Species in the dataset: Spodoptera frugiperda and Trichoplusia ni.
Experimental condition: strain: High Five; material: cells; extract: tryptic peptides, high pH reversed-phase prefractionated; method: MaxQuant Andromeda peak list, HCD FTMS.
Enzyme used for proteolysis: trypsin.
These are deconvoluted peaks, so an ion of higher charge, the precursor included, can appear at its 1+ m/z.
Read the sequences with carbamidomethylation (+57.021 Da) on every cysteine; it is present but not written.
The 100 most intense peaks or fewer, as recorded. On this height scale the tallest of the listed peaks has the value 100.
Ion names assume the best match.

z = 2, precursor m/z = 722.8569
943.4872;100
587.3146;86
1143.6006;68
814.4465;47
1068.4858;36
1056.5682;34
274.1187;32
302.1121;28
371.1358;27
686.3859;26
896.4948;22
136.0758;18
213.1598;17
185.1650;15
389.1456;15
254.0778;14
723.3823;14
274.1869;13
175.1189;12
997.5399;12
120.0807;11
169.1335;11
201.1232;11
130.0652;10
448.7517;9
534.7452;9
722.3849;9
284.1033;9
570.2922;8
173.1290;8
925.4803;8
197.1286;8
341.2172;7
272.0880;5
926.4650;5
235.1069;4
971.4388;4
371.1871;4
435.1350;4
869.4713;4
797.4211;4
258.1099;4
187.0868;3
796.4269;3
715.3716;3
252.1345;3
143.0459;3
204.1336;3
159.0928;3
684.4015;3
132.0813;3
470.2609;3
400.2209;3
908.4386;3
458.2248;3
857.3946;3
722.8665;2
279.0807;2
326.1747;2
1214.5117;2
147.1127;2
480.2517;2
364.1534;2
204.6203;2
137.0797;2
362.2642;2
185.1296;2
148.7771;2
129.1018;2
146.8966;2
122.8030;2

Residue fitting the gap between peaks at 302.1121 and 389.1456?
Subtraction gives 87.0335, which matches the residue mass of serine (S) (87.0320).

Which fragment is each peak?
175.1189 y1+ +R, 274.1869 y2+ +V, 587.3146 y5+ +PSE, 686.3859 y6+ +V, 814.4465 y7+ +Q, 943.4872 y8+ +E, 1056.5682 y9+ +I, 1143.6006 y10+ +S, 302.1121 b2+ +DW, 389.1456 b3+ +S, 570.2922 y5-NH3+, 796.4269 y7-H2O+, 797.4211 y7-NH3+, 925.4803 y8-H2O+, 926.4650 y8-NH3+, 284.1033 b2-H2O+, 371.1358 b3-H2O+, 274.1187 a2+, 169.1335 VP-CO internal, 173.1290 SI-CO internal, 197.1286 VP internal, 201.1232 SI internal, 258.1099 EQ internal, 458.2248 SIEQ internal, 470.2609 IEQV internal, 159.0928 W immonium

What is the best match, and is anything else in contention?
DWSIEQVPSEVR - high

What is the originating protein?
TBC1 domain family member 5 (LOC113500430, A0A7E5W974, Trichoplusia ni), residues 381 to 392.

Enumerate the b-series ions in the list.
b2 and b3.

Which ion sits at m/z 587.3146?
The identity of the m/z 587.3146 peak is y5+: the last 5 residues (PSEVR), charge 1+.